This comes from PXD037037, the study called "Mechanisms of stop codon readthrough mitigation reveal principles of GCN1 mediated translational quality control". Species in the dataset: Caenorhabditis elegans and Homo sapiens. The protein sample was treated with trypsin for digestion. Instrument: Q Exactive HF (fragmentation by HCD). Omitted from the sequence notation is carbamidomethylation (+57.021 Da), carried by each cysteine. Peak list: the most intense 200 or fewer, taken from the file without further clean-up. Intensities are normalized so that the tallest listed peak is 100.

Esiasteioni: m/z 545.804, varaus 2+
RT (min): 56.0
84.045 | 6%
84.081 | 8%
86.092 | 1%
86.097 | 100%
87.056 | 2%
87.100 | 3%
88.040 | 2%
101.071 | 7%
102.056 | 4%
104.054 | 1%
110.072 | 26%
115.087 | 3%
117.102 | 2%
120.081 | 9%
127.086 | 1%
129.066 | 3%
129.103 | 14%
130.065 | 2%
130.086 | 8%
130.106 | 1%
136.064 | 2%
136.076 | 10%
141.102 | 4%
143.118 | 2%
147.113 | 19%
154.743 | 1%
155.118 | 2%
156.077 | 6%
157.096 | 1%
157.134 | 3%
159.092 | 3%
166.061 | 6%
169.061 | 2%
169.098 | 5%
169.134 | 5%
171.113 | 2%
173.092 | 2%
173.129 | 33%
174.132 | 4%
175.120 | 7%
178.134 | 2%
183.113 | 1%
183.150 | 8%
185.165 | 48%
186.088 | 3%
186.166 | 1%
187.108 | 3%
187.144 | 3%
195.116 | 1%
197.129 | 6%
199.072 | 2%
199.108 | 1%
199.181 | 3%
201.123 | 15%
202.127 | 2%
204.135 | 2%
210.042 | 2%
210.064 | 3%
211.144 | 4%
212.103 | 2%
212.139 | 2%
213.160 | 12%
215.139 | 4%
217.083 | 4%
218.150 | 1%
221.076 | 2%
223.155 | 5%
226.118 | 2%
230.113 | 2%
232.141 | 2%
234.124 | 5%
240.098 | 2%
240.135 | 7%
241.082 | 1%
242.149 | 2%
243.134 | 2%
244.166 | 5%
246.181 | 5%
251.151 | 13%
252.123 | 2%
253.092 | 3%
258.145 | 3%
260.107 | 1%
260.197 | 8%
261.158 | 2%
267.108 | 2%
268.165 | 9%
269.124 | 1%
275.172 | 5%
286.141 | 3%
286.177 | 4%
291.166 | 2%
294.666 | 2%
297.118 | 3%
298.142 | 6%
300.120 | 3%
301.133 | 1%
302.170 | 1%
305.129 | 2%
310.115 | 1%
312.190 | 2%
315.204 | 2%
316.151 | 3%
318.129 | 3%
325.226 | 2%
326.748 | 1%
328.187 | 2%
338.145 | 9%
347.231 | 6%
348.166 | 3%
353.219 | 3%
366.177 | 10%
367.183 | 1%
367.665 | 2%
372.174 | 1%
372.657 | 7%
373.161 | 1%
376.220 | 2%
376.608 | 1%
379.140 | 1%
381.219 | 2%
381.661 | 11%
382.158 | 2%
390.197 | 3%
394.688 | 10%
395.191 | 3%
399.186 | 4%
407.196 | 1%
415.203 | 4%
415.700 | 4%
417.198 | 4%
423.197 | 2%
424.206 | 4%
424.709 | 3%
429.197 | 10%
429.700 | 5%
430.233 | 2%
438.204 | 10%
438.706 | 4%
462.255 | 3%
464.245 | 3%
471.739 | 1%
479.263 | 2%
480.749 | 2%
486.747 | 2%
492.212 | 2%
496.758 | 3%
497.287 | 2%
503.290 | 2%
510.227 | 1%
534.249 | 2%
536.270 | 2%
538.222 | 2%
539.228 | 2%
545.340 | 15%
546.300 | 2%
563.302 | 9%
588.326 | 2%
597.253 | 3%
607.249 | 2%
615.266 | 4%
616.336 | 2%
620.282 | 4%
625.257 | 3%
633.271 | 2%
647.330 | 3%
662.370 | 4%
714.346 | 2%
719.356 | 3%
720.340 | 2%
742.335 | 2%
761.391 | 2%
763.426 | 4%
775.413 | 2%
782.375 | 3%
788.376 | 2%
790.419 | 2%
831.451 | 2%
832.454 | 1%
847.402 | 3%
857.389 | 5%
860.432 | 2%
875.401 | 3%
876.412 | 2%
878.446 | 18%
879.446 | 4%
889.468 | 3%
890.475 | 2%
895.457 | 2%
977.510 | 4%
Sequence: IVDTVTDTVK
Confidence: high
Mods: none
Molecular formula: C47H83N11O18
Theoretical neutral mass: 1089.5918 Da
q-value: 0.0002
From protein: BSD domain-containing protein (CELE_Y97E10AR.6, Q965R9)
Neutral mass: 1089.593 Da
Annotated peaks: 84.081 is imm K-NH3; 86.097 is imm L/I; 87.100 is imm L/I M+1; 88.040 is imm D; 129.103 is y1-H2O; 130.086 is y1-NH3; 130.106 is y1-H2O M+1; 147.113 is y1; 185.165 is a2; 186.166 is a2 M+1; 213.160 is b2; 246.181 is y2; 298.142 is internal VDT-H2O; 300.120 is internal TDT-H2O; 302.170 is internal TVT; 316.151 is internal VDT; 318.129 is internal TDT; 328.187 is b3; 347.231 is y3; 417.198 is internal DTVT; 462.255 is y4; 480.749 is y9-NH3++; 563.302 is y5; 662.370 is y6; 763.426 is y7; 860.432 is y8-H2O; 878.446 is y8; 879.446 is y8 M+1; 977.510 is y9